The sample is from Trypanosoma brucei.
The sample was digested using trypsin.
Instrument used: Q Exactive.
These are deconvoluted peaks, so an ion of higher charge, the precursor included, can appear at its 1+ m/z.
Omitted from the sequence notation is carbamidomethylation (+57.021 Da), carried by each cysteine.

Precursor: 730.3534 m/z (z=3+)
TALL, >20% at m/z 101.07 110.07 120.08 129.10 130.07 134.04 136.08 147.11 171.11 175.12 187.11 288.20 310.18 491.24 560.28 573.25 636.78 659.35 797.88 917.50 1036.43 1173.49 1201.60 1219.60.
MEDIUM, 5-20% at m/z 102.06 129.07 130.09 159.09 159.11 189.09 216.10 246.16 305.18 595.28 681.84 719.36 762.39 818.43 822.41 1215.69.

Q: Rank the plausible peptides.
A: SVVHGDPDDNHVVVIDGEGTK (0.99)

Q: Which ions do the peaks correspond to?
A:
| m/z | ion |
|---|---|
| 110.07 | H immonium |
| 129.10 | y(1)-18 |
| 917.50 | y(9) |
| 1173.49 | b(11) |
| 147.11 | y(1) |
| 1036.43 | b(10) |
| 187.11 | b(2) |
| 491.24 | y(5) |
| 797.88 | y(15)^2 |
| 636.78 | b(12)^2 |
| 595.28 | b(6) |
| 102.06 | E immonium |
| 719.36 | y(7) |
| 130.09 | y(1)-17 |
| 818.43 | y(8) |
| 305.18 | y(3) |
| 159.11 | a(2) |

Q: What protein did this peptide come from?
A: Kinesin, putative (Tb03.3K10.480, Q57V47), residues 26 to 46 (shared; other genes: 1).

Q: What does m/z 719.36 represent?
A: The ion observed at m/z 719.36 is y(7). It represents the last 7 residues (IDGEGTK), charge 1+.

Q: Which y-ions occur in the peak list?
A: y1, y3, y5, y7, y8, y9 and y15.